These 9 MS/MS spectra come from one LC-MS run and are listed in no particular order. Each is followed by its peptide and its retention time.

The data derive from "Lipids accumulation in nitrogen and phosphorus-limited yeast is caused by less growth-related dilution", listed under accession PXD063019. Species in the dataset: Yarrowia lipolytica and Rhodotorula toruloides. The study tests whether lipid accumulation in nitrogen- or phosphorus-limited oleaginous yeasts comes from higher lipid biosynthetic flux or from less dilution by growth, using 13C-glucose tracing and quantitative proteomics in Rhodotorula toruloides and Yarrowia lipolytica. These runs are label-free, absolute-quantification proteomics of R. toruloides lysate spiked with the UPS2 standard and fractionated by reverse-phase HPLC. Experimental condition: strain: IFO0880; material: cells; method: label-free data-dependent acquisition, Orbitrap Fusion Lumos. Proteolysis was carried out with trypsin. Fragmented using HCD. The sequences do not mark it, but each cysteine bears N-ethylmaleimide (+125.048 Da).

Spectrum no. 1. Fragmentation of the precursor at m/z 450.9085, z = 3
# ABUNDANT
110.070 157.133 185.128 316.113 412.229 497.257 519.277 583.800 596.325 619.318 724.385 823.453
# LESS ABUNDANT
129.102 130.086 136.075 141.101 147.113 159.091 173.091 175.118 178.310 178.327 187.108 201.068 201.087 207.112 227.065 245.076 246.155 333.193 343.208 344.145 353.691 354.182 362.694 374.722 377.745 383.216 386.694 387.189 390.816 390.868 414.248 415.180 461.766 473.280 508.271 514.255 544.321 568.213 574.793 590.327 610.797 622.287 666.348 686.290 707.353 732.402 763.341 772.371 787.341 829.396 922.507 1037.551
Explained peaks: y1 175.12; y2 246.16; y3 383.22; y4 497.26; y5 596.33; y6 724.39; y6(2+) 362.69; y7 823.45; y7(2+) 412.23; y8(2+) 461.77; y9 1037.55; y9(2+) 519.28; y10(2+) 583.80; y11(2+) 619.32; b2 185.13; y6-NH3 707.35; y6-NH3(2+) 354.18; y10-H2O(2+) 574.79; y11-NH3(2+) 610.80; a2 157.13; int. AE-CO 173.09; int. AE 201.09; int. ED-H2O 227.07; int. ED 245.08; int. AED 316.11; int. EDV 344.15; int. AEDV 415.18; imm H 110.07
Potential peptides:
* IAEDVVQVNHAR (0.99)
Recorded at 32.4 min

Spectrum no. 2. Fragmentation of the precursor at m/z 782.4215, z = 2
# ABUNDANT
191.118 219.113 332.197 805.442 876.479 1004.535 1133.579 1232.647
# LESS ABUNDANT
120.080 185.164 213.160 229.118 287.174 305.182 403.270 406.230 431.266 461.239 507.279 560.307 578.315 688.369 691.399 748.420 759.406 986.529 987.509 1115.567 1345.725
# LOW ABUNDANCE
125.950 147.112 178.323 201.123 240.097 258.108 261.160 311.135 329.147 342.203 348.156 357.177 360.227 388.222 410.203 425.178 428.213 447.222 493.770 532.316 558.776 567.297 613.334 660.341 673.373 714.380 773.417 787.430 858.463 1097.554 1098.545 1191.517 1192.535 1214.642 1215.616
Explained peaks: y1 147.11; y3 305.18; y4 406.23; y5 507.28; y6 578.32; y7 691.40; y8 748.42; y9 805.44; y10 876.48; y11 1004.54; y12 1133.58; y12(2+) 567.30; y13 1232.65; y14 1345.73; y14(2+) 673.37; b2 219.11; b3 332.20; b4 431.27; b5 560.31; b6 688.37; b7 759.41; b10 986.53; y3-H2O 287.17; y4-H2O 388.22; y9-H2O 787.43; y10-H2O 858.46; y11-NH3 987.51; y11-H2O(2+) 493.77; y12-H2O 1115.57; y12-NH3(2+) 558.78; y13-H2O 1214.64; y13-NH3 1215.62; a2 191.12; a4 403.27; a5 532.32; precursor-H2O(2+) 773.42; int. LV-CO 185.16; int. VE-CO 201.12; int. LV 213.16; int. VE 229.12; int. EQ-H2O 240.10; int. EQ 258.11; int. FL 261.16; int. EQA-H2O 311.14; int. EQA 329.15; int. LVE 342.20; int. VEQ 357.18; int. FLV 360.23; int. VEQA 428.21; imm F 120.08
Potential peptides:
* AFLVEQAGGLATTGTK (0.99)
Recorded at 59.2 min

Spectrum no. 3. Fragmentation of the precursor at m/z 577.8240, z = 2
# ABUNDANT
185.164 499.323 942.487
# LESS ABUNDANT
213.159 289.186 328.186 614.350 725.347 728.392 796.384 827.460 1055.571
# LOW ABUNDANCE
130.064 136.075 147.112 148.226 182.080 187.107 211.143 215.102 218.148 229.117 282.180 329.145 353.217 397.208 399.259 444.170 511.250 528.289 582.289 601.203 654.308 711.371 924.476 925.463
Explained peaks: y1 147.11; y2 218.15; y3 289.19; y5 499.32; y6 614.35; y7 728.39; y8 827.46; y9 942.49; y10 1055.57; y10(2+) 528.29; b2 213.16; b3 328.19; y7-NH3 711.37; y9-H2O 924.48; y9-NH3 925.46; a2 185.16; int. DV-CO 187.11; int. PL 211.14; int. DV 215.10; int. ID 229.12; int. PLA 282.18; int. DVN 329.15; int. PLAA 353.22; int. DPLA 397.21; int. DVND 444.17
Potential peptides:
* VIDVNDPLAAK (0.99)
Recorded at 72.4 min

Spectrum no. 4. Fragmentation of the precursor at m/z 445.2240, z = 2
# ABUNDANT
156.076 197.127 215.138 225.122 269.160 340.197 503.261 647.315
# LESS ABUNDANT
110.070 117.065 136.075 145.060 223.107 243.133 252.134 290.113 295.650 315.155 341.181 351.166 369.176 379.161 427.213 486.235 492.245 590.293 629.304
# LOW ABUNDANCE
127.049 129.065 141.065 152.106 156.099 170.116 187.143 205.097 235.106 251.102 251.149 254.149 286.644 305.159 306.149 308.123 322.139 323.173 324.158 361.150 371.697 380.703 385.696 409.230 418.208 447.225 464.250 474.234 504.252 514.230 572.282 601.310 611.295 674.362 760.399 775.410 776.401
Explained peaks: y1 156.08; y2 269.16; y3 340.20; y4 503.26; y4(2+) 252.13; y5 590.29; y5(2+) 295.65; y6 647.32; y6(2+) 324.16; y7 760.40; y7(2+) 380.70; b2 243.13; y2-H2O 251.15; y5-H2O 572.28; y5-H2O(2+) 286.64; y6-H2O 629.30; y6-H2O(2+) 315.16; y7-H2O(2+) 371.70; b2-H2O 225.12; b4-H2O 369.18; a2 215.14; int. GS-CO 117.07; int. GS-H2O 127.05; int. GS 145.06; int. SY-CO 223.11; int. YA 235.11; int. SY 251.10; int. GSY-H2O 290.11; int. GSY 308.12; int. SYA 322.14; int. GSYA 379.16; imm H 110.07; imm Y 136.08
Potential peptides:
* ELGSYALH (0.99)
Recorded at 39.0 min

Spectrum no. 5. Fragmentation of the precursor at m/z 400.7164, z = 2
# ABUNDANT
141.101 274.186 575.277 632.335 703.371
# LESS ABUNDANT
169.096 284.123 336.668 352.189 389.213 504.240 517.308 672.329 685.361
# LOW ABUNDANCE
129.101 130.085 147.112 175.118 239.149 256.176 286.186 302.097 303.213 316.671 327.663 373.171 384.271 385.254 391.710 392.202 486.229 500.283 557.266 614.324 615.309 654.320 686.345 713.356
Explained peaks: y1 147.11; y2 303.21; y4 517.31; y5 632.34; y5(2+) 316.67; y6 703.37; y6(2+) 352.19; b2 169.10; b3 284.12; b6 654.32; b6(2+) 327.66; y1-H2O 129.10; y1-NH3 130.09; y2-NH3 286.19; y3-H2O 384.27; y3-NH3 385.25; y4-NH3 500.28; y5-H2O 614.32; y5-NH3 615.31; y6-H2O 685.36; y6-NH3 686.35; a2 141.10; precursor-H2O(2+) 391.71; precursor-NH3(2+) 392.20; int. VR 256.18; int. ADD 302.10; int. DDVR 486.23
Potential peptides:
* PADDVRK (0.98)
Recorded at 27.2 min

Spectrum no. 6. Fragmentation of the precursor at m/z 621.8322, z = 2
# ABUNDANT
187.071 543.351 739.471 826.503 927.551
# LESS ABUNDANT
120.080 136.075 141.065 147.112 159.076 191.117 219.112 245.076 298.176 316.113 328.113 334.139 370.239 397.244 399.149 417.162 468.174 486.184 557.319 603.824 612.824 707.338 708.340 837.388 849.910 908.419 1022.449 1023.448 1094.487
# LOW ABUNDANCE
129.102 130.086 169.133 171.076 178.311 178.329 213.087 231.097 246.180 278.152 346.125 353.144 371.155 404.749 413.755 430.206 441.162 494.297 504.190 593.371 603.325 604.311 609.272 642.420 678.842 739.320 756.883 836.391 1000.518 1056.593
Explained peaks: y1 147.11; y2 246.18; y5 543.35; y6 642.42; y7 739.47; y7(2+) 370.24; y8 826.50; y8(2+) 413.76; y9 927.55; y10 1056.59; b2 187.07; b3 316.11; b4 417.16; b5 504.19; y1-H2O 129.10; y1-NH3 130.09; y8-H2O(2+) 404.75; b4-H2O 399.15; b5-H2O 486.18; a2 159.08; precursor-H2O(2+) 612.82; int. ET-H2O 213.09; int. ET 231.10; int. DE 245.08; int. PSI 298.18; int. DET-H2O 328.11; int. DET 346.13; int. VPSI 397.24; int. PVPSI 494.30
Potential peptides:
* ADETSPVPSIVK (0.99)
Recorded at 49.1 min

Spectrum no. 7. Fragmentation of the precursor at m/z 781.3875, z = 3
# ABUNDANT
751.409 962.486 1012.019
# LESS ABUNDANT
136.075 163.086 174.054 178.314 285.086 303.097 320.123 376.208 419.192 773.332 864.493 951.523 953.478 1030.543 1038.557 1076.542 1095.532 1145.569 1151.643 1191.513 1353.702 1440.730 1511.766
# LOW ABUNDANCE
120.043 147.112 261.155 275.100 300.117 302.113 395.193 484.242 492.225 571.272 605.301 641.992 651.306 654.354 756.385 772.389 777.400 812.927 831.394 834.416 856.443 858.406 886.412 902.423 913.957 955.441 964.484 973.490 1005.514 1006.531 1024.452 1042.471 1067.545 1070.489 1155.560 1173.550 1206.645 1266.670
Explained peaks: y1 147.11; y6 654.35; y7 751.41; y7(2+) 376.21; y8 864.49; y9 951.52; y10 1038.56; y11 1151.64; y12 1266.67; y13 1353.70; y14 1440.73; y15 1511.77; y15(2+) 756.39; y16(2+) 812.93; y17(2+) 856.44; y18(2+) 913.96; y19(2+) 962.49; y19(3+) 641.99; y20(2+) 1012.02; y21(2+) 1076.54; b2 320.12; b3 419.19; b7 831.39; b8 902.42; b11 1191.51; y19-H2O(2+) 953.48; y21-H2O(2+) 1067.55; b2-H2O 302.11; a1 163.09; int. PDS 300.12; int. PDSLA 484.24; int. PDSLAS 571.27; int. PGAEHL 605.30
Potential peptides:
* W(+3.99)EVPDSLASSDLSSLPGAEHLK (0.90)
Recorded at 74.2 min

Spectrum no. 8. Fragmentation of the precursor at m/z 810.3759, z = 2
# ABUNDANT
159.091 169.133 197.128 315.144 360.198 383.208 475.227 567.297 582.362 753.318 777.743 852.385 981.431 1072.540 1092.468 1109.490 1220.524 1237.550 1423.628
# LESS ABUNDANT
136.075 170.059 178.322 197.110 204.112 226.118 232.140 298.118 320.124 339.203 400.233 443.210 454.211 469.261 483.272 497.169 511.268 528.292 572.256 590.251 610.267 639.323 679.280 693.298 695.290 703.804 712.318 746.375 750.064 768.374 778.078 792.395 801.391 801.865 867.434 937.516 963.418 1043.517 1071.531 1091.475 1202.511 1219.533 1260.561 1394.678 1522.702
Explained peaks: y2 232.14; y3 360.20; y4 475.23; y5 590.25; y6 753.32; y7 852.39; y8 981.43; y9 1109.49; y10 1237.55; y11 1423.63; y11(2+) 712.32; y12 1522.70; b2 197.13; b3 383.21; b4 511.27; b5 639.32; b6 768.37; b7 867.43; b10 1260.56; y8-H2O 963.42; y9-H2O 1091.48; y9-NH3 1092.47; y10-H2O 1219.53; y10-NH3 1220.52; y10-H2O(2+) 610.27; y11-NH3(2+) 703.80; a2 169.13; a4 483.27; precursor-NH3(2+) 801.87; int. WQ 315.14; imm Y 136.08; imm W 159.09
Potential peptides:
* PVWQQEVYDDQGR (0.99)
Recorded at 46.2 min

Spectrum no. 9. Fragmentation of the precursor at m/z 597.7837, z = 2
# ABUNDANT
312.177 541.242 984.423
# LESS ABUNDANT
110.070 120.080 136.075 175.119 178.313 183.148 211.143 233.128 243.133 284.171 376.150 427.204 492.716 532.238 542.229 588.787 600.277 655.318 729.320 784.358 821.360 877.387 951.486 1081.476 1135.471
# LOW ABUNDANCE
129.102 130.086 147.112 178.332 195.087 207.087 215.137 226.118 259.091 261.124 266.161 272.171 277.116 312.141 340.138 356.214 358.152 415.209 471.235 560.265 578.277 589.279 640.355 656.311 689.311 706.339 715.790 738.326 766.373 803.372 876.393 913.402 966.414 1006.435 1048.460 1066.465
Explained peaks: y1 147.11; y2 284.17; y3 415.21; y4 578.28; y5 706.34; y6 821.36; y7 984.42; y7(2+) 492.72; y8 1081.48; y8(2+) 541.24; b2 211.14; b8 1048.46; y1-H2O 129.10; y1-NH3 130.09; y2-H2O 266.16; y4-H2O 560.27; y5-NH3 689.31; y7-H2O 966.41; y8-H2O(2+) 532.24; a2 183.15; int. PY-CO 233.13; int. PY 261.12; int. PYD 376.15; imm H 110.07; imm Y 136.08
Potential peptides:
* LPYDQYMHK (0.99)
Recorded at 53.4 min